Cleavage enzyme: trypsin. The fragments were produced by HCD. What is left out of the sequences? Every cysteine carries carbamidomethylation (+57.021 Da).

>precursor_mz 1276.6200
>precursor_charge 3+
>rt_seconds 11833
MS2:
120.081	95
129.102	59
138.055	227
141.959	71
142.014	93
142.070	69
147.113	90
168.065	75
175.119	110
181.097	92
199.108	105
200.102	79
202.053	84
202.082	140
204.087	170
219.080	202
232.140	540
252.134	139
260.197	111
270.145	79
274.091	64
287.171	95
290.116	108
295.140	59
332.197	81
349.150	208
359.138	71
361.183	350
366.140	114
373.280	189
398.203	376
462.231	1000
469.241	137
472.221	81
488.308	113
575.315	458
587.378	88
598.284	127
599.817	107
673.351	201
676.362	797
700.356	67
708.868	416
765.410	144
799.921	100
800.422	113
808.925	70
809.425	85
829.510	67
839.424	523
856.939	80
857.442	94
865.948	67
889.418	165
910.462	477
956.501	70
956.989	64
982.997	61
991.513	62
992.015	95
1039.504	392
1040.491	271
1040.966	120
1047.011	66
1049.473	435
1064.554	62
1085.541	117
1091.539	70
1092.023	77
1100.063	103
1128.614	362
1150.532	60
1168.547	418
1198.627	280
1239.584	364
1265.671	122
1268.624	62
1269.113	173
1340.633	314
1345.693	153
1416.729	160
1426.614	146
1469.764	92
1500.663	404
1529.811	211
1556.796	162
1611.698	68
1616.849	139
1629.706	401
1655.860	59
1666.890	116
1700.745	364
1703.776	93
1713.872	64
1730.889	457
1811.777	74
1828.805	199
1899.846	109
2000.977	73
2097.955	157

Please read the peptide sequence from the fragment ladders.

Precursor m/z 1276.6200 at 3+ works out to 3826.838 Da neutral mass.

y ions in order from the C-terminus, measured from water plus a proton (19.018):
y1 175.119: +156.101 = R
y2 232.140: +57.021 = G
y3 361.183: +129.043 = E
y4 462.231: +101.048 = T
y5 575.315: +113.084 = L/I
y6 676.362: +101.047 = T
y7 839.424: +163.062 = Y
y8 910.462: +71.038 = A
y9 1039.504: +129.042 = E
y10 1168.547: +129.043 = E
y11 1239.584: +71.037 = A
y12 1340.633: +101.049 = T
y13 1500.663: +160.030 = C(+57.02)
y14 1629.706: +129.043 = E
y15 1700.745: +71.039 = A
y16 1828.805: +128.060 = Q
y17 1899.846: +71.041 = A
y19 2097.955: +198.109 = a gap that fits P + T (order open)
From the end of the y ladder to the whole peptide (MH+): 1729.89 = unidentified residues

b-ion ladder, read starting at the N-terminus, from a single proton (1.007):
b2 219.080: +218.073 = a gap that fits A + M(+15.99), or M + S (order open)
b3 290.116: +71.036 = A
b? 889.418: +599.302 = unidentified residues
b? 1085.541: +196.123 = a gap that fits P + V (order open)
b? 1198.627: +113.086 = L/I
b? 1345.693: +147.066 = F
b? 1416.729: +71.036 = A
b? 1529.811: +113.082 = L/I
b? 1616.849: +87.038 = S
b? 1730.889: +114.040 = N

Partial sequence: {218.073}A{599.302}{196.123}LFALSN{198.109}AQAECTAEEAYTLTEGR. L stands for leucine or isoleucine, which have the same mass.

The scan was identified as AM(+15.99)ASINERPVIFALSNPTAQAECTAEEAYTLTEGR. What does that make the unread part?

- AM(+15.99): calculated 218.073, observed 218.073
- SINER: calculated 599.303, observed 599.302
- PV: calculated 196.121, observed 196.123
- PT: calculated 198.100, observed 198.109
Peptide mass: 3826.814 Da (calculated).

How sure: secure
What each peak is: 120.081 [Imm-F] | 175.119 [y1] | 181.097 [y3(2+)] | 199.108 [internal-PT] | 200.102 [internal-AQ] | 202.082 [internal-SN] | 219.080 [b2] | 232.140 [y2] | 252.134 [internal-PTA-H2O] | 270.145 [internal-PTA] | 290.116 [b3] | 332.197 [internal-IFA] | 359.138 [b4-H2O] | 361.183 [y3] | 398.203 [internal-PTAQ] | 462.231 [y4] | 469.241 [internal-PTAQA] | 472.221 [b5-H2O] | 575.315 [y5] | 598.284 [internal-PTAQAE] | 599.817 [b11(2+)] | 673.351 [b12(2+)] | 676.362 [y6] | 700.356 [b13-NH3(2+)] | 708.868 [b13(2+)] | 765.410 [b14(2+)] | 799.921 [b15-H2O(2+)] | 800.422 [b15-H2O(2+) isotope] | 808.925 [b15(2+)] | 809.425 [b15(2+) isotope] | 839.424 [y7] | 856.939 [b16-H2O(2+)] | 857.442 [b16-NH3(2+)] | 865.948 [b16(2+)] | 889.418 [b8] | 910.462 [y8] | 991.513 [b19-H2O(2+)] | 992.015 [b19-H2O(2+) isotope] | 1039.504 [y9] | 1040.966 [y19-NH3(2+)] | 1049.473 [y19(2+)] | 1064.554 [b20(2+)] | 1085.541 [b10] | 1100.063 [b21(2+)] | 1150.532 [y10-H2O] | 1168.547 [y10] | 1198.627 [b11] | 1239.584 [y11] | 1340.633 [y12] | 1345.693 [b12] | 1416.729 [b13] | 1500.663 [y13] | 1529.811 [b14] | 1611.698 [y14-H2O] | 1616.849 [b15] | 1629.706 [y14] | 1666.890 [b16-CH4SO] | 1700.745 [y15] | 1713.872 [b16-NH3] | 1730.889 [b16] | 1811.777 [y16-NH3] | 1828.805 [y16] | 1899.846 [y17] | 2097.955 [y19]